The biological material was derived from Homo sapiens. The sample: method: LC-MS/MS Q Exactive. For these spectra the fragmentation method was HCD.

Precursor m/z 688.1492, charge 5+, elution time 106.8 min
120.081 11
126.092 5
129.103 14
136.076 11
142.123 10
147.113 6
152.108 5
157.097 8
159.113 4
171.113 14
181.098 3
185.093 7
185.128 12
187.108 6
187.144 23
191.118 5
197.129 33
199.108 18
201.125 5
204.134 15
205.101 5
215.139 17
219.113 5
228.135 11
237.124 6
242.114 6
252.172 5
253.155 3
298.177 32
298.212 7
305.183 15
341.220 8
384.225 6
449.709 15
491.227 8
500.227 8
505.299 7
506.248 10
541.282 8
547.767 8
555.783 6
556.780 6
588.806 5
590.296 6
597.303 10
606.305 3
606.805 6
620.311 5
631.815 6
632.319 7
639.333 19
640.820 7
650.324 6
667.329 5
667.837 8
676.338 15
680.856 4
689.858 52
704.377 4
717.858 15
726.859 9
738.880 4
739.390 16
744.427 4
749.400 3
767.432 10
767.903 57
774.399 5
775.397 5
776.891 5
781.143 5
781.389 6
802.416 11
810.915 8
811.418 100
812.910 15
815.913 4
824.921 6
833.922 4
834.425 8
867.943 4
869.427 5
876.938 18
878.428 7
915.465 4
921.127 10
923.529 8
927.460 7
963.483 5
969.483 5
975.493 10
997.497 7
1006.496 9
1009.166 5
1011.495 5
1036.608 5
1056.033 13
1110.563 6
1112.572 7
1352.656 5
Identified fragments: 588.806: y10++, 639.333: y11++, 689.858: y12++, 739.390: y13++, 767.903: y14++, 811.418: y15++, 876.938: y16++, 927.460: y17++, 1006.496: y19++, 1056.033: y20++, 1112.572: y21++, 215.139: b2, 680.856: y12-H2O++, 802.416: y15-H2O++, 867.943: y16-H2O++, 997.497: y19-H2O++, 197.129: b2-H2O, 298.177: b3-H2O, 704.377: b13-H2O++, 834.425: b16-NH3++, 187.144: a2, 120.081: immonium F, 136.076: immonium Y
Suggested sequence: LTTPTYGDLNHLVSATMSGVTTC(+57.02)LRFPGQLN(+0.98)A
Confidence: 65%
Runners-up: LTTPTYGDLNHLVSATMSGVTTC(+57.02)LRFPGQ(+0.98)LNA (20%)
The fragments leave the site open.
Measured neutral mass: 3435.710 Da